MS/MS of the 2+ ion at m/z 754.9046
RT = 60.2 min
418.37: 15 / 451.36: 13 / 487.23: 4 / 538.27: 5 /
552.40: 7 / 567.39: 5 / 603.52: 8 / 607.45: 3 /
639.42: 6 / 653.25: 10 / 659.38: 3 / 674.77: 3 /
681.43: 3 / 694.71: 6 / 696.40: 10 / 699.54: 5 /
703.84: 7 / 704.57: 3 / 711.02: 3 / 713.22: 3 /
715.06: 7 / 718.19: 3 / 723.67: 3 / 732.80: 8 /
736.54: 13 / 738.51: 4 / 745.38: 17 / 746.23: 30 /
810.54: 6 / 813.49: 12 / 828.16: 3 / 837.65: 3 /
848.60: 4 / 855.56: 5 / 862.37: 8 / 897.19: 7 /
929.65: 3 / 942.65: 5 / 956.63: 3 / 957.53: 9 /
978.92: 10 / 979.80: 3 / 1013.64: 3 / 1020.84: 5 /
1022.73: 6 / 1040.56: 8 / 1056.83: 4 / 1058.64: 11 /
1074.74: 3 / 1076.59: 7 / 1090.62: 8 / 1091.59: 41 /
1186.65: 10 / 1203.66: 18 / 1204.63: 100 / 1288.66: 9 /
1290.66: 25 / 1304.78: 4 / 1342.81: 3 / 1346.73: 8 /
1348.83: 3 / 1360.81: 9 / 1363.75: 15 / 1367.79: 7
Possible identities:
1. [+304.2054]-LC[+45.9877]ENFTK[+304.2054] (0.98)
Modifications: an iTRAQ 8-plex tag on the N-terminus, methylthio (MMTS) blocking on C2 and an iTRAQ 8-plex tag on K7; Theoretical neutral mass: 1507.7988 Da; Precursor error: -2.8 ppm; Share of listed intensity explained: 30%; Measured neutral mass: 1507.795 Da
Labelled peaks:
451.36 → y1
552.40 → y2
699.54 → y3
813.49 → y4
942.65 → y5
1091.59 → y6
418.37 → b1
567.39 → b2
696.40 → b3
810.54 → b4
957.53 → b5
1058.64 → b6
681.43 → y3-H2O
1040.56 → b6-H2O
746.23 → p-H2O^2

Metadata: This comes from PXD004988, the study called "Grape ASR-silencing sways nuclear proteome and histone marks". The sample was prepared from Vitis vinifera. Sample conditions: strain: 41B embryogenic cell line; material: nuclei of embryogenic suspension cells; medium: half-strength MS medium with glycerol, maltose and naphthoxyacetic acid; extract: NaCl fraction (nucleosolic proteins); itraq mix: wild type (4 channels) and VvMSA-RNAi (4 channels). Protease for the digest: trypsin. MS/MS acquired on LTQ Orbitrap Velos. The fragment scans are low resolution (about ±0.5 m/z).